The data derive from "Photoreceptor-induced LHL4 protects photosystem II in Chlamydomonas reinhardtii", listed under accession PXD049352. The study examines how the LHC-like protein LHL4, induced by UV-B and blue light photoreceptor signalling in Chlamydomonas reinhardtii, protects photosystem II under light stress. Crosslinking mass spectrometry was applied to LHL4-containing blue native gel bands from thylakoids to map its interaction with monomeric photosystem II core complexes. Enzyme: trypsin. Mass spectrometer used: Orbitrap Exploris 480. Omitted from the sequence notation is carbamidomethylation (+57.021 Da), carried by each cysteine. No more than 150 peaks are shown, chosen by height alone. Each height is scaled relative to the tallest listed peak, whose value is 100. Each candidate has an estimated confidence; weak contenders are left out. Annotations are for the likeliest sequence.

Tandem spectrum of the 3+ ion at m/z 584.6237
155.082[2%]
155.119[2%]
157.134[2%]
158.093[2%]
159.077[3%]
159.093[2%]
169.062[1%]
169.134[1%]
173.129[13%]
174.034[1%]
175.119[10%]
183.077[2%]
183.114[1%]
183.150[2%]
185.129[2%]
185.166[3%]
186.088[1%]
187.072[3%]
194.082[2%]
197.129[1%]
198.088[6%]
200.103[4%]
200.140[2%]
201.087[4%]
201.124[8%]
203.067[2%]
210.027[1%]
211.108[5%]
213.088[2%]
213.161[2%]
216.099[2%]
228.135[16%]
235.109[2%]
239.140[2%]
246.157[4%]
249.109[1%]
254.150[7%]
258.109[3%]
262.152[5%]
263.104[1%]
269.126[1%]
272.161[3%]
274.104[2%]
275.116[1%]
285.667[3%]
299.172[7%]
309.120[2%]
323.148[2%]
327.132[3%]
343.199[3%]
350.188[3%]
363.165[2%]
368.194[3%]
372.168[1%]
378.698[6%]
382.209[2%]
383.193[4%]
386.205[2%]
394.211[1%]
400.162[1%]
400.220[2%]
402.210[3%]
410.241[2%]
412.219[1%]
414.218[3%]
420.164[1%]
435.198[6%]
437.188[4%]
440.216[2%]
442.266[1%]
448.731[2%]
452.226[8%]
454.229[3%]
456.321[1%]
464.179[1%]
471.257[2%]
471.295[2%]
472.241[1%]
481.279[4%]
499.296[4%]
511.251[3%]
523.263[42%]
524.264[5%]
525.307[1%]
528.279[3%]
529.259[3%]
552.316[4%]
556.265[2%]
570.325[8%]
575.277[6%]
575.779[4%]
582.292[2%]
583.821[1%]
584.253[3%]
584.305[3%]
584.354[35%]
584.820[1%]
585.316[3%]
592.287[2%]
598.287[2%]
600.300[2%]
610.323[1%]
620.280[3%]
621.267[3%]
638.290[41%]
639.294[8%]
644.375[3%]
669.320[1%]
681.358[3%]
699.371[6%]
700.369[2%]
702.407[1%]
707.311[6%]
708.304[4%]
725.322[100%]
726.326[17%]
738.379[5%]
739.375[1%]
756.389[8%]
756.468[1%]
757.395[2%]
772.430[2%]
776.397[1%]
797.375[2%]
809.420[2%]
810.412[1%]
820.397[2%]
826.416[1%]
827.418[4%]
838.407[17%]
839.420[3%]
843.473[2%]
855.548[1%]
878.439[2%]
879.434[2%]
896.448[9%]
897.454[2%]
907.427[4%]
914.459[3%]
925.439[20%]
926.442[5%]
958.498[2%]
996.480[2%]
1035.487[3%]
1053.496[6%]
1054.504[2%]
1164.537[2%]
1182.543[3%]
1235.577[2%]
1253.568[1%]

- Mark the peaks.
  175.119 -> y1 +R, 262.152 -> y2 +S, 452.226 -> y3 +W(kyn), 523.263 -> y4 +A, 638.290 -> y5 +D, 725.322 -> y6 +S, 363.165 -> y6^2, 838.407 -> y7 +L, 925.439 -> y8 +S, 996.480 -> y9 +A, 1053.496 -> y10 +G, 1182.543 -> y11 +E, 1253.568 -> y12 +A, 228.135 -> b2 +VQ, 299.172 -> b3 +A, 386.205 -> b4 +S, 570.325 -> b6 +LA, 699.371 -> b7 +E, 756.389 -> b8 +G, 914.459 -> b10 +AS, 158.093 -> y1-NH3, 435.198 -> y3-NH3, 620.280 -> y5-H2O, 621.267 -> y5-NH3, 707.311 -> y6-H2O, 820.397 -> y7-H2O, 907.427 -> y8-H2O, 1035.487 -> y10-H2O, 1164.537 -> y11-H2O, 1235.577 -> y12-H2O, 211.108 -> b2-NH3, 368.194 -> b4-H2O, 481.279 -> b5-H2O, 552.316 -> b6-H2O, 681.358 -> b7-H2O, 738.379 -> b8-H2O, 809.420 -> b9-H2O, 896.448 -> b10-H2O, 200.140 -> a2, 157.134 -> internal-LA-CO, 159.077 -> internal-AS, 169.062 -> internal-EG-H2O, 173.129 -> internal-SL-CO, 183.077 -> internal-AE-H2O, 183.114 -> internal-SL-H2O, 185.129 -> internal-LA, 187.072 -> internal-EG, 198.088 -> internal-GAS-H2O, 200.103 -> internal-QA, 201.087 -> internal-AE, 201.124 -> internal-SL, 203.067 -> internal-SD, 216.099 -> internal-GAS, 254.150 -> internal-ASL-H2O, 258.109 -> internal-AEG, 272.161 -> internal-ASL, 274.104 -> internal-SDA, 343.199 -> internal-ASLA, 400.220 -> internal-QASL, 464.179 -> internal-SDAW(kyn), 159.093 -> imm. W, 524.264 -> y4 M+1, 639.294 -> y5 M+1, 700.369 -> b7 M+1, 726.326 -> y6 M+1, 757.395 -> b8 M+1, 897.454 -> b10-H2O M+1, 926.442 -> y8 M+1, 1054.504 -> y10 M+1

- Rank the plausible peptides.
  #1 VQASLAEGASLSDAW(kyn)SR (prob. 90%)

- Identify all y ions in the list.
  y1, y2, y3, y4, y5, y6, y7, y8, y9, y10, y11 and y12.

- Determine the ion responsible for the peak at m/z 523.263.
  The signal at m/z 523.263 is annotated y4: the last 4 residues (AWSR), charge 1+.

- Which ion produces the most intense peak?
  The ion at m/z 725.322 is y6, corresponding to the last 6 residues (SDAWSR), charge 1+.

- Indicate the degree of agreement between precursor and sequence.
  Error in ppm: +0.4 (calculated m/z 584.6235).